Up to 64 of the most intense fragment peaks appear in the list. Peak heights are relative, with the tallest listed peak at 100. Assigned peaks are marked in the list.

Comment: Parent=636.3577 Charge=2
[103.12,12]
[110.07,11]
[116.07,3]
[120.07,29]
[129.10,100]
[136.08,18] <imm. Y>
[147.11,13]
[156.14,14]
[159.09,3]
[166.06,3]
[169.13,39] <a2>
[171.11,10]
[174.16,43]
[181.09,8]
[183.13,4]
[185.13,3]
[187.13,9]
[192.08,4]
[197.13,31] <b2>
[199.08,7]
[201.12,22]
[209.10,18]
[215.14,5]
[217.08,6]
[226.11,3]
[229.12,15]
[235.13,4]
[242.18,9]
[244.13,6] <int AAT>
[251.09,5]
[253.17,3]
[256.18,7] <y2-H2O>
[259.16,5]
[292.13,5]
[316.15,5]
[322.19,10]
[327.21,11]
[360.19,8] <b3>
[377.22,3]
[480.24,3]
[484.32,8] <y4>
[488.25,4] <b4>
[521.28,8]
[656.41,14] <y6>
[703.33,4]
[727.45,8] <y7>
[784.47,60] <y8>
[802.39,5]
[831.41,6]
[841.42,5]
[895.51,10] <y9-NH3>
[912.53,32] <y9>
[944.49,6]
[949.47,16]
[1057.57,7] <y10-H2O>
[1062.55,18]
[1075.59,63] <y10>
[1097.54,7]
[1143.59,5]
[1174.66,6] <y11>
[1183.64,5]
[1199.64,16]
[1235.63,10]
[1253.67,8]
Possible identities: {"PVYQGAATPLVR": "99%"}
Formula: C58H94N16O16
Cleavages seen: 7 of 11
Precursor neutral mass: 1270.701 Da
Cleavage: one end was not made by the enzyme
Residues whose order the peaks leave open: A7-T8, P9-R12

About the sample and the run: Digested with trypsin.